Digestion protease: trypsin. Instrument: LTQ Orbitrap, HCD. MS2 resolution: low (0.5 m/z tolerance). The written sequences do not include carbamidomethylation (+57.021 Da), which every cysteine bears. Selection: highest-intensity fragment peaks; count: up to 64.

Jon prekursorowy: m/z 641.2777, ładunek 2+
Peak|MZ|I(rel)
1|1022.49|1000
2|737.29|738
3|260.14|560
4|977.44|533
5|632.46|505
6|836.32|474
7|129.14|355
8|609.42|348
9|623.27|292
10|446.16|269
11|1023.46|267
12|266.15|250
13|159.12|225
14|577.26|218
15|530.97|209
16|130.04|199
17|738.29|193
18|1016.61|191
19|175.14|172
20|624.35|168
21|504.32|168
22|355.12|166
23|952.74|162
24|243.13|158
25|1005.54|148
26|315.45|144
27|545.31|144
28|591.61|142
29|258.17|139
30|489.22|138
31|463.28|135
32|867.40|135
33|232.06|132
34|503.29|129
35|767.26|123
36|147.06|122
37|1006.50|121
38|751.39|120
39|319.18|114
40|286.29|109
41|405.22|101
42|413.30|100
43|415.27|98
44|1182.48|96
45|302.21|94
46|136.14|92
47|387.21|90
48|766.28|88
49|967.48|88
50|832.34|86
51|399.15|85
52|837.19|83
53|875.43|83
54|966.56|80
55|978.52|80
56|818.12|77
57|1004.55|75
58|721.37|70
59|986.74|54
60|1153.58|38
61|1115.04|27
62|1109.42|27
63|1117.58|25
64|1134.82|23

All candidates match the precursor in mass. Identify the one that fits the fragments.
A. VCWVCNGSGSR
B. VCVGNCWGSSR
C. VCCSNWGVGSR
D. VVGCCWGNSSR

VCWVCNGSGSR, candidate A. Looking at matched b and y ions, we get 13 for A, 5 for B, 6 for C and 5 for D.

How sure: 99%
Peaks accounted for: {"159.12": "immonium W", "175.14": "y(1)", "232.06": "a(2)", "260.14": "b(2)", "319.18": "y(3)", "446.16": "b(3)", "463.28": "y(5)", "545.31": "b(4)", "577.26": "y(6)", "632.46": "prec-18(2+)", "737.29": "y(7)", "738.29": "y(7) 13C", "836.32": "y(8)", "837.19": "y(8) 13C", "1004.55": "y(9)-18", "1022.49": "y(9)", "1023.46": "y(9) 13C", "1182.48": "y(10)"}